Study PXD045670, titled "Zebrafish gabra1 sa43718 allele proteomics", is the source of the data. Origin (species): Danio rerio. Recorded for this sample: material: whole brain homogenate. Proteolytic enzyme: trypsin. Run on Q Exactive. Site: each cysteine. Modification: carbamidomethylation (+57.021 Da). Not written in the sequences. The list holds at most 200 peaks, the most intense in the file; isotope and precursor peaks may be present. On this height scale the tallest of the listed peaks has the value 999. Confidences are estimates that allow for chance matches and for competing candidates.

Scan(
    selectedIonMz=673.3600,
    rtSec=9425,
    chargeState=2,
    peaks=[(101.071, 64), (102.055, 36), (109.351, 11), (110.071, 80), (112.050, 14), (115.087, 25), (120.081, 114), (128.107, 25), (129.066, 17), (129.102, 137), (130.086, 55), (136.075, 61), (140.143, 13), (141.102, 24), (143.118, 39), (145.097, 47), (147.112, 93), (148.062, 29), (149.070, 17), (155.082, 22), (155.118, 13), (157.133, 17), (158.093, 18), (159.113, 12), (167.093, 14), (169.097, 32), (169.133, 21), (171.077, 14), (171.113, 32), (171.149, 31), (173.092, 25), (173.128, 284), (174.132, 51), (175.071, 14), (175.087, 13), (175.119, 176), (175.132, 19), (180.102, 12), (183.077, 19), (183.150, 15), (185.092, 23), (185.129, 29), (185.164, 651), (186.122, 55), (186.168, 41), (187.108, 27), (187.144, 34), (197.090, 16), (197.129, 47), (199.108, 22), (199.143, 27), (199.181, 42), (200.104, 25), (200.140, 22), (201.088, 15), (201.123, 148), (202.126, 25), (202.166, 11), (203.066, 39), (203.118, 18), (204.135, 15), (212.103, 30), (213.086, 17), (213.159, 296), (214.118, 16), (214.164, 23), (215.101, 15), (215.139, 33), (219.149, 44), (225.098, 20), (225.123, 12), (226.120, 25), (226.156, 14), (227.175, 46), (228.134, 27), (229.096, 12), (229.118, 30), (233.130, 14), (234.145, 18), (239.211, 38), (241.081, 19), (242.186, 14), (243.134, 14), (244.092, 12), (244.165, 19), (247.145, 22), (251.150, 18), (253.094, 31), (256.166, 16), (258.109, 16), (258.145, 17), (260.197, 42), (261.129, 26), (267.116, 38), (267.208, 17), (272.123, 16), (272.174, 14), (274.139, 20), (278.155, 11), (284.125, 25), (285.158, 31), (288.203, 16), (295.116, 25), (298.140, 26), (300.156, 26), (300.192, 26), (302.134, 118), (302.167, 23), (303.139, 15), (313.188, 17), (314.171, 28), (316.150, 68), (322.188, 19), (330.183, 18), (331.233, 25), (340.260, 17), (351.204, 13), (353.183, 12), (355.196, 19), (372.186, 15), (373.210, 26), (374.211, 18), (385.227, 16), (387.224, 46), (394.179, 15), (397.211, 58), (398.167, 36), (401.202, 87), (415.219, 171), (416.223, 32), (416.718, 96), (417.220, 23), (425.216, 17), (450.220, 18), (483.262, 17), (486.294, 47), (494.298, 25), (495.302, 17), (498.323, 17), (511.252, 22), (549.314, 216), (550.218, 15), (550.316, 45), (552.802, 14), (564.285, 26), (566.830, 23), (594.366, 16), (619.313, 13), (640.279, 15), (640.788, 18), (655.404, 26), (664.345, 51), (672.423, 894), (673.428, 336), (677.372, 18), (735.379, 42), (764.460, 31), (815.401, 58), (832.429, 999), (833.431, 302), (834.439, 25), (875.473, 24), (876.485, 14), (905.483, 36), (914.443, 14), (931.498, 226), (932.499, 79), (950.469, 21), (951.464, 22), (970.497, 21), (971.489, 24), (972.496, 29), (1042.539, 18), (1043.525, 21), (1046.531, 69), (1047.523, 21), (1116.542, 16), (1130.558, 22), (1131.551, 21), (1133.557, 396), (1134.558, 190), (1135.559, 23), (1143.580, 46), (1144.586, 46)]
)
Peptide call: VISDVPADNLFR
Conf.: 0.99
Formula: C60H96N16O19
Calculated monoisotopic mass: 1344.7038 Da
Precursor error: +1.2 ppm
Ions assigned:
| m/z | ion |
|---|---|
| 175.119 | y1 |
| 322.188 | y2 |
| 549.314 | y4 |
| 664.345 | y5 |
| 735.379 | y6 |
| 832.429 | y7 |
| 416.718 | y7++ |
| 931.498 | y8 |
| 1046.531 | y9 |
| 1133.557 | y10 |
| 213.159 | b2 |
| 300.192 | b3 |
| 415.219 | b4 |
| 158.093 | y1-NH3 |
| 815.401 | y7-NH3 |
| 397.211 | b4-H2O |
| 185.164 | a2 |
| 387.224 | a4 |
| 141.102 | internal PA-CO |
| 169.097 | internal PA |
| 169.133 | internal VP-CO |
| 173.128 | internal IS-CO |
| 175.071 | internal SD-CO |
| 187.108 | internal DV-CO |
| 197.129 | internal VP |
| 200.140 | internal NL-CO |
| 201.123 | internal IS |
| 203.066 | internal SD |
| 215.101 | internal DV |
| 228.134 | internal NL |
| 284.125 | internal PAD |
| 298.140 | internal ISD-H2O |
| 302.134 | internal SDV |
| 316.150 | internal ISD |
| 398.167 | internal PADN |
| 511.252 | internal PADNL |
| 120.081 | immonium F |
| 174.132 | internal IS-CO isotope |
| 186.168 | a2 isotope |
| 202.126 | internal IS isotope |
| 214.164 | b2 isotope |
| 303.139 | internal SDV isotope |
| 416.223 | b4 isotope |
| 417.220 | y7++ isotope |
| 550.316 | y4 isotope |
| 833.431 | y7 isotope |
| 834.439 | y7 2nd isotope |
| 932.499 | y8 isotope |
| 1134.558 | y10 isotope |
| 1135.559 | y10 2nd isotope |